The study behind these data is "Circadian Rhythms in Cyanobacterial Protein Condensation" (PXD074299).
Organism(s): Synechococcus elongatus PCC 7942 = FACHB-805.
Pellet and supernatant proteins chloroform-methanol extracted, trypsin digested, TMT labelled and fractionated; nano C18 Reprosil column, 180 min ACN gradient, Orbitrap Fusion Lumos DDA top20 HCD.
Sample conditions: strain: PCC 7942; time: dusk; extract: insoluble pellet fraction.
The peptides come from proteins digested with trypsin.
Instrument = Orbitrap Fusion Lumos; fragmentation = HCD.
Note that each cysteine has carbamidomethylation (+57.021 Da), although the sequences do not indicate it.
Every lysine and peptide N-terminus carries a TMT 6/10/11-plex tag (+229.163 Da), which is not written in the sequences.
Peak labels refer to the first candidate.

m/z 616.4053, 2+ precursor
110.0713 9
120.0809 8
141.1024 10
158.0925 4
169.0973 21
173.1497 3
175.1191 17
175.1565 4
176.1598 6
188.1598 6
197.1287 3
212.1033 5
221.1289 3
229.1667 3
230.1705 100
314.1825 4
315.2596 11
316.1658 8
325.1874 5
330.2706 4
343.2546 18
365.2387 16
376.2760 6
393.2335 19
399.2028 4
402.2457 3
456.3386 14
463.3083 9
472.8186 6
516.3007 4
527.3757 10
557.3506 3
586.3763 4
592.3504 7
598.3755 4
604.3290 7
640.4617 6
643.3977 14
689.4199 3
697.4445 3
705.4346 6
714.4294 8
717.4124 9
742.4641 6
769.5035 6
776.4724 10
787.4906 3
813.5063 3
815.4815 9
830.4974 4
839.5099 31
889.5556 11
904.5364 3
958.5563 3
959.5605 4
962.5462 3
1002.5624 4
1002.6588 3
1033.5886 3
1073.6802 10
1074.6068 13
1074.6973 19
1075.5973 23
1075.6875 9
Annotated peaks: [(376.2760, "y1"), (463.3083, "y2"), (592.3504, "y3"), (705.4346, "y4"), (776.4724, "y5"), (889.5556, "y6"), (343.2546, "b1"), (456.3386, "b2"), (527.3757, "b3"), (640.4617, "b4"), (769.5035, "b5"), (315.2596, "a1"), (230.1705, "tag ion")]
Possible identities:
* LLALESK (confident, 99%)
Modified residues: only the fixed ones
Elemental formula: C51[13C]8H104N10[15N]2O15
Calculated monoisotopic mass: 1230.7953 Da
Mass error: +0.6 ppm
Matched intensity: 36%
Bond coverage: 6 of 6
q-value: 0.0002
Residues whose order the peaks leave open: none
Probable co-eluting peptide: YPNLLAGVR (2+, m/z 616.37): y1 175.1191, y4 402.2457, b3 604.3290, b4 717.4124, y7 742.4641, b5 830.4974, y8 839.5099, b7 958.5563